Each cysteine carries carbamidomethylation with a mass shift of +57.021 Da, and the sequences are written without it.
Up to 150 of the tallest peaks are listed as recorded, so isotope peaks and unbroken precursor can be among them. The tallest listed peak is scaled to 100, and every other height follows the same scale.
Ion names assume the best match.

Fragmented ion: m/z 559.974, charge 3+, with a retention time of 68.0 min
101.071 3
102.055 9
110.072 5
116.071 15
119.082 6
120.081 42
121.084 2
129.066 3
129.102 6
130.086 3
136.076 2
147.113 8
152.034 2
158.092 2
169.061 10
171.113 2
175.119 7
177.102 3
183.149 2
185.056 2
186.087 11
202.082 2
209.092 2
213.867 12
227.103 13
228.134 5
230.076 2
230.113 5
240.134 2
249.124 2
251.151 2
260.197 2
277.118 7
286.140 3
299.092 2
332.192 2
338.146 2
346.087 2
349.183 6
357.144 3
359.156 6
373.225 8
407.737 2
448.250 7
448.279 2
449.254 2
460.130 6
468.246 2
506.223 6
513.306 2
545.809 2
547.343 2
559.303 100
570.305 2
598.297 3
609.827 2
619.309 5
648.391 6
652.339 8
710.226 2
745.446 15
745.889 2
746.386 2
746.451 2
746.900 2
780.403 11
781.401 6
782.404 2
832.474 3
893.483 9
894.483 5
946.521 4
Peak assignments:
| m/z | ion |
|---|---|
| 147.113 | y1 |
| 260.197 | y2 |
| 448.279 | y4 |
| 547.343 | y5 |
| 648.391 | y6 |
| 745.446 | y7 |
| 373.225 | y7++ |
| 832.474 | y8 |
| 946.521 | y9 |
| 230.113 | b2 |
| 359.156 | b3 |
| 506.223 | b4 |
| 619.309 | b5 |
| 129.102 | y1-H2O |
| 130.086 | y1-NH3 |
| 407.737 | y8-H2O++ |
| 286.140 | int. SPT |
| 101.071 | immonium Q |
| 102.055 | immonium E |
| 120.081 | immonium F |
| 121.084 | immonium F M+1 |
| 746.451 | y7 M+1 |
First choice: TQEFILNSPTVTSIK (99%)
Modifications: none; Molecular formula: C75H124N18O25; Calculated mass: 1676.8985 Da; Matched intensity: 32%; Bonds covered: 12 of 14; Measured neutral mass: 1676.900 Da

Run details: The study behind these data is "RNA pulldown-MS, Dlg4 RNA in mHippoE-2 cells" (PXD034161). Origin (species): Mus musculus. Sample conditions: strain: mHippoE-2; material: hippocampal cell line lysate; extract: RNA pulldown, streptavidin-agarose, biotin elution. The digestion used trypsin. Instrument = Q Exactive HF.